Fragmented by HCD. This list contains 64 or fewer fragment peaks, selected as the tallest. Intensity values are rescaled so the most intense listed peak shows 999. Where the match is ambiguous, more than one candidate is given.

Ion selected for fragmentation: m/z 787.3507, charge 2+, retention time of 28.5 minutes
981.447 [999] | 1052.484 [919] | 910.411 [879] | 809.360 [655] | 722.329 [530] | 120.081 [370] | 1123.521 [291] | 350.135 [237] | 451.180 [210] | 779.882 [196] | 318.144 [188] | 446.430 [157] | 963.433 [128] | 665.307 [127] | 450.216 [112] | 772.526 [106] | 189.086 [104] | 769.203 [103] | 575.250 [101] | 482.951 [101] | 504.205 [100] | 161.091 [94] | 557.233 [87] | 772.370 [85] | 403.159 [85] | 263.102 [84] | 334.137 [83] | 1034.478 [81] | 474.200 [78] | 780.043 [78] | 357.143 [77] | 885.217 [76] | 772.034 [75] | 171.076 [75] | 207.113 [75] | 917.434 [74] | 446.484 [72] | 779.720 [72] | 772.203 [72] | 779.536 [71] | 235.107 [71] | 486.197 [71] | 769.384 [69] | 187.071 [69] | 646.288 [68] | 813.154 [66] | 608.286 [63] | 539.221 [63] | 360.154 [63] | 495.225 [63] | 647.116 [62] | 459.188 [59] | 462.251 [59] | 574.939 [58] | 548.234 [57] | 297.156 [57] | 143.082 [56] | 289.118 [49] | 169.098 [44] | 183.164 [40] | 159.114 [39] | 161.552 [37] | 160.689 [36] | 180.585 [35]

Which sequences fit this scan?
* TSFDAAATSGGSASSEK | 99%

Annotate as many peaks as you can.
450.216 [y4], 608.286 [y6], 665.307 [y7], 722.329 [y8], 809.360 [y9], 910.411 [y10], 981.447 [y11], 1052.484 [y12], 1123.521 [y13], 189.086 [b2], 451.180 [b4], 963.433 [y11-H2O], 1034.478 [y12-H2O], 171.076 [b2-H2O], 318.144 [b3-H2O], 504.205 [b5-H2O], 575.250 [b6-H2O], 646.288 [b7-H2O], 161.091 [a2], 143.082 [int. AA], 187.071 [int. DA], 207.113 [int. SF-CO], 235.107 [int. SF], 263.102 [int. FD], 334.137 [int. FDA], 350.135 [int. SFD], 120.081 [imm(F)]